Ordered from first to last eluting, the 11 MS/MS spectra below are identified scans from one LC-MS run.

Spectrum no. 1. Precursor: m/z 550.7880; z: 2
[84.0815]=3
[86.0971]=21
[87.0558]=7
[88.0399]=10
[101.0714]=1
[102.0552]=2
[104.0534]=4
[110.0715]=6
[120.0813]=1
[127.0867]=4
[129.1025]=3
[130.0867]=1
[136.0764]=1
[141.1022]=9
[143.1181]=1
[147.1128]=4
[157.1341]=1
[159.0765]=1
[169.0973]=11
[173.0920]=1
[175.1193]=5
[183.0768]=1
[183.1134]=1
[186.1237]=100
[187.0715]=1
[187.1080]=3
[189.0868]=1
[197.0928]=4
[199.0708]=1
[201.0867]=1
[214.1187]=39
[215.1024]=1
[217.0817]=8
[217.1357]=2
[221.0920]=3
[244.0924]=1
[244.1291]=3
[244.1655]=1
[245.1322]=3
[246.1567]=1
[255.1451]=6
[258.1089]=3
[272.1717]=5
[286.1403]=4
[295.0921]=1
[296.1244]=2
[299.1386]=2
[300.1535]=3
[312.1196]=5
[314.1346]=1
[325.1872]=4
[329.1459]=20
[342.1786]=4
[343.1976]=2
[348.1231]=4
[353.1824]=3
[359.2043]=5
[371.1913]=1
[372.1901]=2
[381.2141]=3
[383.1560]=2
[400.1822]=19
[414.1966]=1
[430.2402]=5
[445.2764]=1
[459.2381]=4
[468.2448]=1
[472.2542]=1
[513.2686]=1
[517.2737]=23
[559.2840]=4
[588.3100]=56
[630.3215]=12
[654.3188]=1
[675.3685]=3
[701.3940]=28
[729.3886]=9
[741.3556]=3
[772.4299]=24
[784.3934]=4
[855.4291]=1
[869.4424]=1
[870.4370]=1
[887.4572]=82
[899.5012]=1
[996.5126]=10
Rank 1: NVDAIASASPR (confident)
Precursor mass error: -0.7 ppm
Bonds covered: 9 of 10
Ions assigned:
immonium L/I	86.0971
a1	87.0558
immonium D	88.0399
internal AS	159.0765
y1	175.1193
a2	186.1237
internal DA	187.0715
internal VD-CO	187.1080
b2-NH3	197.0928
b2	214.1187
internal VD	215.1024
y2-NH3	255.1451
y2	272.1717
internal VDA	286.1403
internal DAI	300.1535
b3-NH3	312.1196
b3	329.1459
y3-NH3	342.1786
internal AIAS	343.1976
y3	359.2043
internal DAIA	371.1913
a4	372.1901
b4-NH3	383.1560
b4	400.1822
y4	430.2402
b5	513.2686
y5	517.2737
y6	588.3100
y7	701.3940
y8	772.4299
y9-H2O	869.4424
y9-NH3	870.4370
y9	887.4572

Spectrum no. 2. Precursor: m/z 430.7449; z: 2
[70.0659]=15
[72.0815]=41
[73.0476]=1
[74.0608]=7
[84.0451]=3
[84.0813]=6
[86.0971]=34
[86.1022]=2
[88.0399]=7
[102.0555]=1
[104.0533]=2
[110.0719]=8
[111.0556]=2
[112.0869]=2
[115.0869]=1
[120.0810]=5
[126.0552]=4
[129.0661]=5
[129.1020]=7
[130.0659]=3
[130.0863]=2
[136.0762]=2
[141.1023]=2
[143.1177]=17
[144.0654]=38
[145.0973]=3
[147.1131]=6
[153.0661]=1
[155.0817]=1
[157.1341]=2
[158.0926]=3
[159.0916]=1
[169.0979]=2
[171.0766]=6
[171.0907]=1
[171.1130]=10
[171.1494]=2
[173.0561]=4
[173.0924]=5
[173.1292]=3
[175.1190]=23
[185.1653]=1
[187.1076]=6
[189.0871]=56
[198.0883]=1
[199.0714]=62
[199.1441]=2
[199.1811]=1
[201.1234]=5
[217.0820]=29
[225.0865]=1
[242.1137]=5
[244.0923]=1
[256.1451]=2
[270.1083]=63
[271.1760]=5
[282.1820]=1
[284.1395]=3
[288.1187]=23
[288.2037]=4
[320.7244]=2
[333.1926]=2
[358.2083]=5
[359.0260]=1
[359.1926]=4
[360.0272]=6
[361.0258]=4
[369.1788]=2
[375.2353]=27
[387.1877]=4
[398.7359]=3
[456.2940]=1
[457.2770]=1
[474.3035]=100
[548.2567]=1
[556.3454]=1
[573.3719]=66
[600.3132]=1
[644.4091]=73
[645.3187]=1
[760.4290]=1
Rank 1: DTAVVSLR (confident)
Precursor mass error: -1.3 ppm
Bonds covered: 6 of 7
Ions assigned:
immonium V	72.0815
immonium T	74.0608
immonium L/I	86.0971
a1	88.0399
immonium R-NH3	112.0869
internal AV-CO	143.1177
internal TA-CO	145.0973
internal TA-H2O	155.0817
y1-NH3	158.0926
internal VS-H2O	169.0979
internal AV	171.1130
internal VV-CO	171.1494
internal TA	173.0924
internal SL-CO	173.1292
y1	175.1190
internal VS	187.1076
a2	189.0871
b2-H2O	199.0714
internal VV	199.1441
internal SL	201.1234
b2	217.0820
b3-H2O	270.1083
y2-NH3	271.1760
b3	288.1187
y2	288.2037
y3-NH3	358.2083
a4	359.1926
b4-H2O	369.1788
y3	375.2353
b4	387.1877
y4-H2O	456.2940
y4-NH3	457.2770
y4	474.3035
y5-NH3	556.3454
y5	573.3719
y6	644.4091

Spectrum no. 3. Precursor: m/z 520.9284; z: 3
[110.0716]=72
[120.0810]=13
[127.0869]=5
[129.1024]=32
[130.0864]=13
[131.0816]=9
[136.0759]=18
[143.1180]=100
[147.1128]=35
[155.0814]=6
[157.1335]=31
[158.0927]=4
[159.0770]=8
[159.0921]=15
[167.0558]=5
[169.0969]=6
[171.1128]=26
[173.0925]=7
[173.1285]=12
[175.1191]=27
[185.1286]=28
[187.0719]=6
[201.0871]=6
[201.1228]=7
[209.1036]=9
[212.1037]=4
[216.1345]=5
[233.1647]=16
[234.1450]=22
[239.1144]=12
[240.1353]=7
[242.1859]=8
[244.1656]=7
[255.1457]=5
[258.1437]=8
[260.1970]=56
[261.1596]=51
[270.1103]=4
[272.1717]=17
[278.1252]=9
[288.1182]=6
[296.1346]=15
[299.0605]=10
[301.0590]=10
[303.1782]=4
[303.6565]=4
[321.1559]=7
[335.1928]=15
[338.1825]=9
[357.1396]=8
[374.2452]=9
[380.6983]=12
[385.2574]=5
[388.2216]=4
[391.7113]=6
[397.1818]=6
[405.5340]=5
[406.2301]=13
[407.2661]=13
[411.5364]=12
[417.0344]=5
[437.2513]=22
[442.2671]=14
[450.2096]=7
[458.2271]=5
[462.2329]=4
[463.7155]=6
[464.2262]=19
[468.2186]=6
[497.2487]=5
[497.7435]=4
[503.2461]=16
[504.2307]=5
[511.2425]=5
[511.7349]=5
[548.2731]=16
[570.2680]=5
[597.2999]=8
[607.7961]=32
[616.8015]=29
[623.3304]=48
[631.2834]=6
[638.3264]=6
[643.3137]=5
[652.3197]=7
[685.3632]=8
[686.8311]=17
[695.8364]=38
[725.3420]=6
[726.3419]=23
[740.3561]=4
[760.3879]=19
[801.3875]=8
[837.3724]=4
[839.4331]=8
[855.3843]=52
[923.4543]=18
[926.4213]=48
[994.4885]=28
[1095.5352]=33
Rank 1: AVSAHTAYHWVYR (confident)
Precursor mass error: +0.0 ppm
Bonds covered: 12 of 12
Ions assigned:
immonium H	110.0716
internal SA-CO	131.0816
immonium Y	136.0759
a2	143.1180
internal TA-H2O	155.0814
y1-NH3	158.0927
internal SA	159.0770
immonium W	159.0921
b2	171.1128
internal TA	173.0925
y1	175.1191
internal AH	209.1036
internal HT	239.1144
b3-H2O	240.1353
b3	258.1437
internal SAH-H2O	278.1252
internal SAH	296.1346
y4-NH3++	303.6565
y2-NH3	321.1559
y2	338.1825
y5++	380.6983
internal SAHT	397.1818
y3	437.2513
y6++	462.2329
y11+++	464.2262
y12+++	497.2487
y7++	497.7435
y8++	548.2731
y9-H2O++	607.7961
y9++	616.8015
y4	623.3304
b7	638.3264
y10-H2O++	643.3137
y10++	652.3197
y11-H2O++	686.8311
y11++	695.8364
y5	760.3879
b8	801.3875
y6	923.4543
y7	994.4885
y8	1095.5352

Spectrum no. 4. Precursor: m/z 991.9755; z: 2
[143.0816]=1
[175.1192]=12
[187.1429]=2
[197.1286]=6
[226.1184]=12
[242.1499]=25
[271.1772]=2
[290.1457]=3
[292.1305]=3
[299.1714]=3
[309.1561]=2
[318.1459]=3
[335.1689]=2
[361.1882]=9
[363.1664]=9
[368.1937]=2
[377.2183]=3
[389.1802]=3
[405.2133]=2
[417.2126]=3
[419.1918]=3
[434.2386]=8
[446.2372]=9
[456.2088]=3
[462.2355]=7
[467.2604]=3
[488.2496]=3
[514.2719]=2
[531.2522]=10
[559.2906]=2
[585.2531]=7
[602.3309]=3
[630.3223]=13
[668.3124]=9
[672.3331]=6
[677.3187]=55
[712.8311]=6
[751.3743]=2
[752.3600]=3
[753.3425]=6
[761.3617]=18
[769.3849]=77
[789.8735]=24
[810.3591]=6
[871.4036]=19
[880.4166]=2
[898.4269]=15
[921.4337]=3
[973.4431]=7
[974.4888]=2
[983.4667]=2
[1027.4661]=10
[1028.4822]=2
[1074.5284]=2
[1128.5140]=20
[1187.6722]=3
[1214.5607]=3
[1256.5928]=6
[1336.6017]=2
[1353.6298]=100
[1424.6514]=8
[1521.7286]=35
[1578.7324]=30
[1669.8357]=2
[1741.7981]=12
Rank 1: AAVYGPAPQTEEPPEGVDR (confident)
Precursor mass error: -0.9 ppm
Bonds covered: 15 of 18
Protein: DUF1491 family protein (EHO51_10490, A0A3G8M5W8)
Ions assigned:
b2	143.0816
y1	175.1192
internal PQ	226.1184
b3	242.1499
y2	290.1457
internal YGP	318.1459
a4	377.2183
internal YGPA	389.1802
b4	405.2133
internal VYGP	417.2126
a5	434.2386
y4	446.2372
internal PQTE	456.2088
b5	462.2355
b6	559.2906
internal PQTEE	585.2531
a7	602.3309
b7	630.3223
y12-H2O++	668.3124
y6	672.3331
y12++	677.3187
y13++	712.8311
y7-H2O	751.3743
y7-NH3	752.3600
y14++	761.3617
y7	769.3849
y15++	789.8735
y16++	871.4036
y8-H2O	880.4166
y8	898.4269
p-NH3++	983.4667
y9	1027.4661
y10	1128.5140
b12	1214.5607
y11	1256.5928
y12-NH3	1336.6017
y12	1353.6298
y13	1424.6514
y14	1521.7286
y15	1578.7324
y16	1741.7981

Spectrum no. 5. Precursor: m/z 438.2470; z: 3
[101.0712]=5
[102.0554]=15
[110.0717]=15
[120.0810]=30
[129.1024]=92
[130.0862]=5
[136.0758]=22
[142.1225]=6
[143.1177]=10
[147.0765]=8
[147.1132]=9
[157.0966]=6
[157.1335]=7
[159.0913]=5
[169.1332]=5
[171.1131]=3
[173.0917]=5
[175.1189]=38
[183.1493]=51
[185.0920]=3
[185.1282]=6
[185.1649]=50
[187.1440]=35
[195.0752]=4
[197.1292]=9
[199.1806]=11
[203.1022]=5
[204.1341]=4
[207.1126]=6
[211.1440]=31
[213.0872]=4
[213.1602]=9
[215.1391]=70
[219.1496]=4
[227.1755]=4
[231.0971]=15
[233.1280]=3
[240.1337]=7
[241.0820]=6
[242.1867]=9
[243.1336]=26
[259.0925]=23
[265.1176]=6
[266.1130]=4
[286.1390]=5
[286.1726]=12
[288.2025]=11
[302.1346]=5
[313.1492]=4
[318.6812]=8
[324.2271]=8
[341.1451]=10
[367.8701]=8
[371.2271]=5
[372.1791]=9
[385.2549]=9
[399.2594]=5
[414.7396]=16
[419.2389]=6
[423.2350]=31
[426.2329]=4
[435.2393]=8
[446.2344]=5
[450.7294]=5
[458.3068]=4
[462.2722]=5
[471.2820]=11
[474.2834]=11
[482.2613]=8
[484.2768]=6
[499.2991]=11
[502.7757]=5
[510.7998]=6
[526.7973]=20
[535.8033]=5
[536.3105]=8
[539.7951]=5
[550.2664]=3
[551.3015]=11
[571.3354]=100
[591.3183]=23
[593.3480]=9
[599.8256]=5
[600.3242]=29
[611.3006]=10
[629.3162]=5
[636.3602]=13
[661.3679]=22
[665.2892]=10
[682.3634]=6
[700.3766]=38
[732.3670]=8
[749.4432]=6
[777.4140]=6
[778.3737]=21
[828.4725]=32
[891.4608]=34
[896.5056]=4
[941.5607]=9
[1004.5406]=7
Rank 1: IEEIKEPWIR (confident)
Precursor mass error: +0.4 ppm
Bonds covered: 9 of 9
Protein: Elongation factor 4 (lepA, A0A9W6GWL2)
Ions assigned:
immonium E	102.0554
immonium W	159.0913
y1	175.1189
a2	215.1391
b2	243.1336
y4++	286.1726
y2	288.2025
internal EIK	371.2271
b3	372.1791
y6++	414.7396
y7-H2O++	462.2722
y7++	471.2820
y3	474.2834
y8-H2O++	526.7973
y8++	535.8033
y4	571.3354
y9-H2O++	591.3183
y9++	600.3242
y5-H2O	682.3634
y5	700.3766
y6	828.4725
y7	941.5607

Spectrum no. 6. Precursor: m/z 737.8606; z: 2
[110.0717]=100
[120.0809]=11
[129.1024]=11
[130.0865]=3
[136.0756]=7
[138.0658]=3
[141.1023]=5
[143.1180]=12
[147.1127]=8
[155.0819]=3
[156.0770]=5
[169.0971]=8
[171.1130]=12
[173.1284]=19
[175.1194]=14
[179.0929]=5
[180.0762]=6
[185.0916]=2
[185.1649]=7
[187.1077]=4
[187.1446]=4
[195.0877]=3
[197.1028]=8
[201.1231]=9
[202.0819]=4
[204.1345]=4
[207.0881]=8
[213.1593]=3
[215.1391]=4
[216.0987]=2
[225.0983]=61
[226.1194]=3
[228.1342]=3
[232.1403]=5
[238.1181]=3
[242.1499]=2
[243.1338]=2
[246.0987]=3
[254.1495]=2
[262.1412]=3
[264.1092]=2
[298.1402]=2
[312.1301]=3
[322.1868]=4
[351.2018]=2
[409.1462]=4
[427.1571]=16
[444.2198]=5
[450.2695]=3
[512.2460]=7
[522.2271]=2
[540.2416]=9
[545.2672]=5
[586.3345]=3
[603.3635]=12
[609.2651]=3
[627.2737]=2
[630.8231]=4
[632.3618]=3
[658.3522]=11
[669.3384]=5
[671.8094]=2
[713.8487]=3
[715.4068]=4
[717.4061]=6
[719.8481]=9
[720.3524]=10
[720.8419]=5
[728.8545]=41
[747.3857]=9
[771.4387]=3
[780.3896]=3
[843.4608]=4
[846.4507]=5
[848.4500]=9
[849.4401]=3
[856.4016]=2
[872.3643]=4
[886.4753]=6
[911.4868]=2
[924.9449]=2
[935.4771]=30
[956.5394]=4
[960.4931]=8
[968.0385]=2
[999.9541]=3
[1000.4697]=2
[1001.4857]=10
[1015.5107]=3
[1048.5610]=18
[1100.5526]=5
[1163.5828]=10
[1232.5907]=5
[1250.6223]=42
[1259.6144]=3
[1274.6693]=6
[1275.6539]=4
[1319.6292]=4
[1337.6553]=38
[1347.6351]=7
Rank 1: HSSDISMNPALFR (confident)
Precursor mass error: +2.2 ppm
Bonds covered: 10 of 12
Ions assigned:
immonium H	110.0717
immonium F	120.0809
internal PA-CO	141.1023
internal PA	169.0971
internal IS-CO	173.1284
y1	175.1194
a2	197.1028
internal IS	201.1231
b2-H2O	207.0881
b2	225.0983
b3	312.1301
y2	322.1868
b4-H2O	409.1462
b4	427.1571
a5	512.2460
b5-H2O	522.2271
b5	540.2416
y5-NH3	586.3345
y5	603.3635
b6-H2O	609.2651
b6	627.2737
y12++	669.3384
y6	717.4061
p-H2O++	728.8545
y7	848.4500
b8	872.3643
y8	935.4771
y9	1048.5610
y10	1163.5828
y11	1250.6223
y12-H2O	1319.6292
y12	1337.6553

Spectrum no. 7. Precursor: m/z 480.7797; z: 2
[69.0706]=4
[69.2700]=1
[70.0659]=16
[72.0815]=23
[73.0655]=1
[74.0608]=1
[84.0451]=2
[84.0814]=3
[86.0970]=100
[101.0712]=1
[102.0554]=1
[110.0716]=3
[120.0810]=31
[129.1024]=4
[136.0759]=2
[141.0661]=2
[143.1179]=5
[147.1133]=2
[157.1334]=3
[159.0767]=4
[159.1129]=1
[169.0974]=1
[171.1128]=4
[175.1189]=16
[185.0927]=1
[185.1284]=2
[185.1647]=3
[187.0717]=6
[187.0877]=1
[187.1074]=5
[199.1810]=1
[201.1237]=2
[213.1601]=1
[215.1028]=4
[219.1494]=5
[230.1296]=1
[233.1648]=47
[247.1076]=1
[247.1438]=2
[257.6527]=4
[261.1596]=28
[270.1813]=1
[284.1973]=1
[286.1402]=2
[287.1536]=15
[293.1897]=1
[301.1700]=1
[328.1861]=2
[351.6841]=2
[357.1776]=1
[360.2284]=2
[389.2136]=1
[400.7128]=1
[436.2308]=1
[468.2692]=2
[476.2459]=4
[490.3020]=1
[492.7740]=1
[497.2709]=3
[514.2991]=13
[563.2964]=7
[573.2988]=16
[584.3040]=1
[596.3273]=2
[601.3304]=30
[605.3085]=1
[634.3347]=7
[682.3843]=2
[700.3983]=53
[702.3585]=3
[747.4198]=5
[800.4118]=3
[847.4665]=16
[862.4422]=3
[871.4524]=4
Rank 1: IFVSPLER (confident)
Precursor mass error: +0.9 ppm
Bonds covered: 5 of 7
Ions assigned:
immonium P	70.0659
immonium V	72.0815
immonium E-H2O	84.0451
immonium L/I	86.0970
immonium E	102.0554
immonium F	120.0810
internal VS-CO	159.1129
internal VS-H2O	169.0974
y1	175.1189
internal SP	185.0927
internal VS	187.1074
internal FV-CO	219.1494
a2	233.1648
internal FV	247.1438
y4++	257.6527
b2	261.1596
y5++	301.1700
b3	360.2284
y4-NH3	497.2709
y4	514.2991
y5-NH3	584.3040
y5	601.3304
y6-H2O	682.3843
y6	700.3983
y7	847.4665

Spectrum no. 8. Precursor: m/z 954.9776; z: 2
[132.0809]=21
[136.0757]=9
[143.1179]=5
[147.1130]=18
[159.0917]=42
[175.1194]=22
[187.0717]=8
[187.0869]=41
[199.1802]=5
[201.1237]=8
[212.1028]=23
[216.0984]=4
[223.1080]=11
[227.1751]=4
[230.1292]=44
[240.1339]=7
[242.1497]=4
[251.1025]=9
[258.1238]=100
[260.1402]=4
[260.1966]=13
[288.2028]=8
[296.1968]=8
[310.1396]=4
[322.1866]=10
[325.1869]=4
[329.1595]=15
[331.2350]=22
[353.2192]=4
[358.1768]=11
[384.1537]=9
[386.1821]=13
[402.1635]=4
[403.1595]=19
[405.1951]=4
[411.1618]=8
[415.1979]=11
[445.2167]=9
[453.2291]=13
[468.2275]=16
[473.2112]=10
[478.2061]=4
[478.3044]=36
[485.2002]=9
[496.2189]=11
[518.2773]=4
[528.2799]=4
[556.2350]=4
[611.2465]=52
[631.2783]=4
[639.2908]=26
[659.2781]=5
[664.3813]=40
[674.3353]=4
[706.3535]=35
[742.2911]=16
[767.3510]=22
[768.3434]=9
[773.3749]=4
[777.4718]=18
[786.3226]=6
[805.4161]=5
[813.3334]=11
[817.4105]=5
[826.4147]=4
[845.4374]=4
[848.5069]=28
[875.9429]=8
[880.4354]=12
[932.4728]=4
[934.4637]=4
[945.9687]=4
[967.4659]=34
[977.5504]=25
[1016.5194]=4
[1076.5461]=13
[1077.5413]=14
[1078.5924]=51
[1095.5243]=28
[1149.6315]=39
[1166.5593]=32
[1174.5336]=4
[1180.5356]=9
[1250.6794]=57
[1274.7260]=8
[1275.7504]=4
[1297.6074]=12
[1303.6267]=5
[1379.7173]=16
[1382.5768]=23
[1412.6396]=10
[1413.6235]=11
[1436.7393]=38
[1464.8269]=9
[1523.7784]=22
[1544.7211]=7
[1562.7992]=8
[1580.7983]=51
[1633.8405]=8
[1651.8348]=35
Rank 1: AWAGSGETATEALWFALK (confident)
Precursor mass error: -0.6 ppm
Bonds covered: 16 of 17
Protein: Alanine--tRNA ligase (alaS, A0ABX6ELL2)
Ions assigned:
y1	147.1130
immonium W	159.0917
internal GE	187.0717
internal AGS	216.0984
a2	230.1292
b2	258.1238
y2	260.1966
b3	329.1595
y3	331.2350
b4	386.1821
internal WFA	405.1951
a5	445.2167
b5	473.2112
y4	478.3044
internal ALWF	518.2773
b7	659.2781
y5	664.3813
y6	777.4718
y16-H2O++	817.4105
y16++	826.4147
y7	848.5069
p-H2O++	945.9687
y8	977.5504
y9	1078.5924
y10	1149.6315
y11	1250.6794
y12	1379.7173
y13	1436.7393
y14	1523.7784
y15-H2O	1562.7992
y15	1580.7983
y16-H2O	1633.8405
y16	1651.8348

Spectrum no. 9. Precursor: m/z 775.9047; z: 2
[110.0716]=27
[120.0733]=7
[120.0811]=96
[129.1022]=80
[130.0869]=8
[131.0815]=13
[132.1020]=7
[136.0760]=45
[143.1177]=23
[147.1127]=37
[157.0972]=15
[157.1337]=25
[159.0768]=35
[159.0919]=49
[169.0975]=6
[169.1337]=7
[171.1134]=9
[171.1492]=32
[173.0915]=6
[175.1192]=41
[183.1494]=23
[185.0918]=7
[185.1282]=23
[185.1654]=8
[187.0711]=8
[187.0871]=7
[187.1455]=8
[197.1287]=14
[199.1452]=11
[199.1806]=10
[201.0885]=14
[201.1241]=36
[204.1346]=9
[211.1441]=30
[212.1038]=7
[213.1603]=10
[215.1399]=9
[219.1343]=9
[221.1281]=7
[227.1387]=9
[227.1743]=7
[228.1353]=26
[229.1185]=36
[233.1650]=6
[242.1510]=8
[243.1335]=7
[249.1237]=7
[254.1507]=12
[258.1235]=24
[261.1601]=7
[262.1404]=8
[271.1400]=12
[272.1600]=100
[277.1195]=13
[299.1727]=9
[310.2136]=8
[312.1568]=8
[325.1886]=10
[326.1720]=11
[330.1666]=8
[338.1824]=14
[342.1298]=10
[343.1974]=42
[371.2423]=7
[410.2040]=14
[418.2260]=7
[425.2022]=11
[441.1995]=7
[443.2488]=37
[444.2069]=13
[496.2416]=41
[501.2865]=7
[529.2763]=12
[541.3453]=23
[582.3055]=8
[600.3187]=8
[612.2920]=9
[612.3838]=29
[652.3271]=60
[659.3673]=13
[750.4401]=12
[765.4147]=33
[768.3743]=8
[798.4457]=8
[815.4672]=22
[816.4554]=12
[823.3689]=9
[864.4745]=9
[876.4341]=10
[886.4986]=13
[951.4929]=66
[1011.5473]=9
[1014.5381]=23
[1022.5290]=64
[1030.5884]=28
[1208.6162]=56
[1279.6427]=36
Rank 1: SALAWAWLGVAYDK (confident)
Precursor mass error: +1.2 ppm
Bonds covered: 11 of 13
Ions assigned:
y1-H2O	129.1022
y1-NH3	130.0869
a2	131.0815
immonium Y	136.0760
y1	147.1127
b2	159.0768
immonium W	159.0919
internal GVA	228.1353
b3-H2O	254.1507
y2	262.1404
b3	272.1600
b4-H2O	325.1886
b4	343.1974
y3	425.2022
y4	496.2416
b5	529.2763
b6-H2O	582.3055
b6	600.3187
y6	652.3271
y7	765.4147
b7-H2O	768.3743
y8	951.4929
y9	1022.5290
y10	1208.6162
y11	1279.6427

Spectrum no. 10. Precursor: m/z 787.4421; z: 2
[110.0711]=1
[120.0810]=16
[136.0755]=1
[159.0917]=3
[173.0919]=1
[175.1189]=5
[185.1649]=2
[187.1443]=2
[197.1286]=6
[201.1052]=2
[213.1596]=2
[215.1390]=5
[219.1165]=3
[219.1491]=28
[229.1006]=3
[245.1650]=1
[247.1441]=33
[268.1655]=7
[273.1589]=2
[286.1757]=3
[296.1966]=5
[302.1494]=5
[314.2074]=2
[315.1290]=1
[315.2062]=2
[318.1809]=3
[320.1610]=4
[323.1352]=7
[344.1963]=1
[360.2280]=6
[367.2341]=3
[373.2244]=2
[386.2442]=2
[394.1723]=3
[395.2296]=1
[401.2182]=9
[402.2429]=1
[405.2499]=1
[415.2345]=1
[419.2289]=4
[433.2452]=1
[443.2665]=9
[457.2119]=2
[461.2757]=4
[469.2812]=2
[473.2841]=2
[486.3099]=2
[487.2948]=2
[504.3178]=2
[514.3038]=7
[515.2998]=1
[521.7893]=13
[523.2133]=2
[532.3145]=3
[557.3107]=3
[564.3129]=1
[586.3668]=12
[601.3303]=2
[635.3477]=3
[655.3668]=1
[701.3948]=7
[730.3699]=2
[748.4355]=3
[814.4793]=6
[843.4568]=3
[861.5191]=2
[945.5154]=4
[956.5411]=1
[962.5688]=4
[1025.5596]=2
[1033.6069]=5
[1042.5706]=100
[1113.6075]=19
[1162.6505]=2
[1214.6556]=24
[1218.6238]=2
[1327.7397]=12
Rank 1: FVLTAPMIDLANLR (confident)
Precursor mass error: -0.1 ppm
Bonds covered: 11 of 13
Ions assigned:
immonium F	120.0810
internal TA	173.0919
y1	175.1189
internal VL-CO	185.1649
internal LT-CO	187.1443
internal LT-H2O	197.1286
internal PM-CO	201.1052
internal VL	213.1596
internal LT	215.1390
a2	219.1491
internal PM	229.1006
b2	247.1441
internal LTA-H2O	268.1655
internal LTA	286.1757
internal VLT-H2O	296.1966
internal VLT	314.2074
b3	360.2280
y3	402.2429
b4-H2O	443.2665
internal PMID	457.2119
b4	461.2757
y4	473.2841
a5	504.3178
b5-H2O	514.3038
y9++	521.7893
b5	532.3145
y10++	557.3107
y5	586.3668
y12-H2O++	655.3668
y6	701.3948
y7	814.4793
y8	945.5154
y9	1042.5706
y10	1113.6075
y11	1214.6556
y12	1327.7397

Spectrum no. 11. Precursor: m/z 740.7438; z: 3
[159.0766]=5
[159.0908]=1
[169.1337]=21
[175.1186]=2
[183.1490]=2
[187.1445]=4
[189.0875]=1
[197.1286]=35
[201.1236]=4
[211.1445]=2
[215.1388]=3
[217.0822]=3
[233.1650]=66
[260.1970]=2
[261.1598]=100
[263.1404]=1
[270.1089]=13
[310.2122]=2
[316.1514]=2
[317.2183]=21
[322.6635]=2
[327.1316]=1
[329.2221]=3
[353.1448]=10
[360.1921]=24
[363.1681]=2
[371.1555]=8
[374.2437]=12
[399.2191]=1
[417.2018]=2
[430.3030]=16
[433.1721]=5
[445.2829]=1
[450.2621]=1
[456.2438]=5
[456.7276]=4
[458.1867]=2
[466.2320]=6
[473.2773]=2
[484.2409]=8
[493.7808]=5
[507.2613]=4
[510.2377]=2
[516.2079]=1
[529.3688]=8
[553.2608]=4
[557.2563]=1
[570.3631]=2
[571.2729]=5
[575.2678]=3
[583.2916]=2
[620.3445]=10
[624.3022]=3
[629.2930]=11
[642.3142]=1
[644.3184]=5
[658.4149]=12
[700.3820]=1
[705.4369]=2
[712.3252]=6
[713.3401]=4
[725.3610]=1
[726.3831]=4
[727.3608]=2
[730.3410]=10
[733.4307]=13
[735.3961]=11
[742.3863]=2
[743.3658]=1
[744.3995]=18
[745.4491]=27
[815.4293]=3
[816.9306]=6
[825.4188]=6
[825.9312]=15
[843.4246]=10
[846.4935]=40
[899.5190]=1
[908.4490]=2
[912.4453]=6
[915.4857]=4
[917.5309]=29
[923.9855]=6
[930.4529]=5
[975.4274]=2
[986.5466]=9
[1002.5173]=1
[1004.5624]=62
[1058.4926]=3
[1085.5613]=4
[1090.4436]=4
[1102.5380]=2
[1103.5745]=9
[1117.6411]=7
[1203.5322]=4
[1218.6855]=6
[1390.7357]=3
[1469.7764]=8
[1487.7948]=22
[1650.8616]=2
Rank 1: FLIPVYPGDTLSATSEVIGLK (confident)
Precursor mass error: +0.3 ppm
Bonds covered: 16 of 20
Ions assigned:
internal SA	159.0766
internal PV-CO	169.1337
internal IP-CO	183.1490
internal TL-CO	187.1445
internal TS	189.0875
internal PV	197.1286
internal LS	201.1236
internal IP	211.1445
internal TL	215.1388
internal DT	217.0822
a2	233.1650
y2	260.1970
b2	261.1598
internal VY	263.1404
internal PGD	270.1089
internal IPV	310.2122
internal SEV	316.1514
y3	317.2183
internal PVY	360.1921
internal PGDT	371.1555
b3	374.2437
y4	430.3030
internal YPGD	433.1721
y9-H2O++	450.2621
internal IPVY	473.2773
internal PGDTL	484.2409
y10-H2O++	493.7808
y5	529.3688
b5	570.3631
internal PGDTLS	571.2729
internal PVYPGD	629.2930
y6	658.4149
a6	705.4369
b6	733.4307
y15-H2O++	735.3961
y15++	744.3995
y7	745.4491
y16-H2O++	816.9306
y16++	825.9312
y8	846.4935
y9-H2O	899.5190
y18-NH3++	915.4857
y9	917.5309
y18++	923.9855
y10-H2O	986.5466
b9	1002.5173
y10	1004.5624
b10-H2O	1085.5613
b10	1103.5745
y11	1117.6411
y12	1218.6855
y14	1390.7357
y15-H2O	1469.7764
y15	1487.7948
y16	1650.8616

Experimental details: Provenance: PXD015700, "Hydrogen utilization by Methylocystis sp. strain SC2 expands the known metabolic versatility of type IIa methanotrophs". Species: Methylocystis hydrogenophila. Sample details: strain: SC2; material: cells. Proteolysis: trypsin. Instrument of acquisition: Q Exactive.